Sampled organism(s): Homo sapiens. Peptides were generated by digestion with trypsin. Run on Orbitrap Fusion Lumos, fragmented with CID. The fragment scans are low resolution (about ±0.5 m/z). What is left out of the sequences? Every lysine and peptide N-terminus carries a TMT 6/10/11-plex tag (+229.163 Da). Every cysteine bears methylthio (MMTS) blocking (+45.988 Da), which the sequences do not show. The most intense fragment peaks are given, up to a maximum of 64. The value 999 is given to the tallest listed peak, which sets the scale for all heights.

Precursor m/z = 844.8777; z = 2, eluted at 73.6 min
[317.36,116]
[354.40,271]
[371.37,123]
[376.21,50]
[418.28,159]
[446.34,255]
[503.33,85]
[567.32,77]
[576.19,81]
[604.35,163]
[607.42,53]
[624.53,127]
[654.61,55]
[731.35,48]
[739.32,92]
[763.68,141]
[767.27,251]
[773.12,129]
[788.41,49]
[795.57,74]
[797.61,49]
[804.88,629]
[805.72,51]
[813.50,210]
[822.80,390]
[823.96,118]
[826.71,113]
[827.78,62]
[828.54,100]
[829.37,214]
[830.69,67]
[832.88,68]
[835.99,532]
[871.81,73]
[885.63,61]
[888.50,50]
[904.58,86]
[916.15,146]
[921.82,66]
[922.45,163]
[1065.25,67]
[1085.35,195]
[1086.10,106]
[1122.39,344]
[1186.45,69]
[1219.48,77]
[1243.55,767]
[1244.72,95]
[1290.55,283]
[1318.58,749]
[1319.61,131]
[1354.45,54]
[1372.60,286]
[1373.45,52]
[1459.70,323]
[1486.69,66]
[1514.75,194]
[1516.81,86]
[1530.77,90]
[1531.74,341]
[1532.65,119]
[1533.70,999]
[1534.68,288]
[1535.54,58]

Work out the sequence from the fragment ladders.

The precursor at m/z 844.8777, charge 2+, has a neutral mass of 1687.741 Da.

y ions in order from the C-terminus, measured from water plus a proton (19.018):
y? 371.37: +352.35 = a stretch of undetermined residues
y? 567.32: +195.95 = possibly P + V (order not shown)
y? 624.53: +57.21 = G
y? 922.45: +297.92 = possibly C(+45.99) + C(+45.99)
y? 1085.35: +162.90 = Y
y? 1186.45: +101.10 = T
y? 1243.55: +57.10 = G
y? 1372.60: +129.05 = E
Going from the last y ion to the whole peptide (MH+): 316.15 = S with the terminal +229.16

The b series is read from the N-terminus and starts from a proton (1.007):
b1 317.36: +316.35 = S with the terminal +229.16
b2 446.34: +128.98 = E
b3 503.33: +56.99 = G
b4 604.35: +101.02 = T
b5 767.27: +162.92 = Y
b? 1122.39: +355.12 = a stretch of undetermined residues
b? 1219.48: +97.09 = P
b? 1318.58: +99.10 = V
b? 1514.75: +196.17 = possibly P + V (order not shown)
Going from the last b ion to the whole peptide (MH+ minus water): 155.99 = R

What the steps support is SEGTY(297.92 Da)GPV(196.17 Da)R; they leave the rest open.

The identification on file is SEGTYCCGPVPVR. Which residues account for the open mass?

The gap of 297.92 is C[Methylthio]C[Methylthio], calculated 297.994.
The gap of 196.17 is PV, calculated 196.121.
Whole peptide: calculated 1687.739 Da, measured 1687.741.

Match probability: 0.99
Fragment annotation: b1 at 317.36 | y3 at 371.37 | a2 at 418.28 | b2 at 446.34 | b3 at 503.33 | y5 at 567.32 | b4 at 604.35 | y6-NH3 at 607.42 | y6 at 624.53 | b5 at 767.27 | precursor-H2O²⁺ at 835.99 | a6 at 888.50 | y8 at 922.45 | y9 at 1085.35 | b8 at 1122.39 | y10 at 1186.45 | b9 at 1219.48 | y11 at 1243.55 | y11+i at 1244.72 | a10 at 1290.55 | b10 at 1318.58 | b10+i at 1319.61 | y12-H2O at 1354.45 | y12 at 1372.60 | y12+i at 1373.45 | a12 at 1486.69 | b12 at 1514.75